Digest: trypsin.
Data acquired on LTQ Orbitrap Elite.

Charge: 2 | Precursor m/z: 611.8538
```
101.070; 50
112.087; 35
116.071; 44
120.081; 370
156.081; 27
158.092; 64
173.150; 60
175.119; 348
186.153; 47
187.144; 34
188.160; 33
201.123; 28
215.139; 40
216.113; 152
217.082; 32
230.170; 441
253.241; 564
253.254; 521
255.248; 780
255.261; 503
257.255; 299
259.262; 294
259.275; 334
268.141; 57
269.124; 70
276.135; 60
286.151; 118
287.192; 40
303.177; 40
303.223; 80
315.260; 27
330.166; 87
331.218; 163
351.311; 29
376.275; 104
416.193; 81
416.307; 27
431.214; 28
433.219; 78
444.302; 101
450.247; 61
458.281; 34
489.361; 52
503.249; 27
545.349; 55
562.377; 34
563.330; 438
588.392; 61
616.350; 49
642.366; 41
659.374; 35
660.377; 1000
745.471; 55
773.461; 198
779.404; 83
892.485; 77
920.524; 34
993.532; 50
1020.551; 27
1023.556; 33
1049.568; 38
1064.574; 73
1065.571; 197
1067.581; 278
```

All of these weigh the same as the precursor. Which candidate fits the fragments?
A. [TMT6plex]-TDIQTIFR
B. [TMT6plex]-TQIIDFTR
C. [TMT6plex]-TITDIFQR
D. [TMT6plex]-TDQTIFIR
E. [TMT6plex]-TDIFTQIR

C fits best.

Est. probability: 99%
Ion assignments: y1 (175.119), y2 (303.177), y3 (450.247), y4 (563.330), y6 (779.404), y7 (892.485), b1 (331.218), b2 (444.302), b3 (545.349), b4 (660.377), b5 (773.461), b6 (920.524), y1-NH3 (158.092), y2-NH3 (286.151), y3-NH3 (433.219), b4-H2O (642.366), a1 (303.223), a2 (416.307), internal-ITD (330.166), imm Q (101.070), imm R-NH3 (112.087), imm F (120.081), intact tag (230.170)